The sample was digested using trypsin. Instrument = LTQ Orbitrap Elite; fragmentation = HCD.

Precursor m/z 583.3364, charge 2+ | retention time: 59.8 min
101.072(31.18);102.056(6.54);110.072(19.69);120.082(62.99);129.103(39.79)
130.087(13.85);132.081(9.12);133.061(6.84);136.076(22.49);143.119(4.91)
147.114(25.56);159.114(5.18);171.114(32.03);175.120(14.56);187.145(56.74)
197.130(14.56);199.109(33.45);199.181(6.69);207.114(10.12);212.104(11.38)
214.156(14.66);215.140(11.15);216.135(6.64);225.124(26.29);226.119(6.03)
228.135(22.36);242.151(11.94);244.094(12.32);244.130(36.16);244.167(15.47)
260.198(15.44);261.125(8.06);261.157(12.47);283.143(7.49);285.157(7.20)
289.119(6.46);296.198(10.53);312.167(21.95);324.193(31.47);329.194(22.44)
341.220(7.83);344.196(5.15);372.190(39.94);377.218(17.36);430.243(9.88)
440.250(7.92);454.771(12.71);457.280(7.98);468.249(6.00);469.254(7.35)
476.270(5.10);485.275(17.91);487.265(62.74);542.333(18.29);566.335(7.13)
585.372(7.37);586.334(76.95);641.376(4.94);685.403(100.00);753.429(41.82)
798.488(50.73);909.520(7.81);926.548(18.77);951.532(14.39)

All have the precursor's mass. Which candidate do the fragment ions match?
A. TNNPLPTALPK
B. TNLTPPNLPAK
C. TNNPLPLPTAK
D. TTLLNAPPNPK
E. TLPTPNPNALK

TLPTPNPNALK, labeled E.

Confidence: 98%
Marked peaks: 129.103 (y1-18) | 130.087 (y1-17) | 147.114 (y1) | 187.145 (a2) | 197.130 (b2-18) | 215.140 (b2) | 260.198 (y2) | 377.218 (y7^2) | 476.270 (y9^2) | 542.333 (y5) | 753.429 (y7) | 951.532 (y9)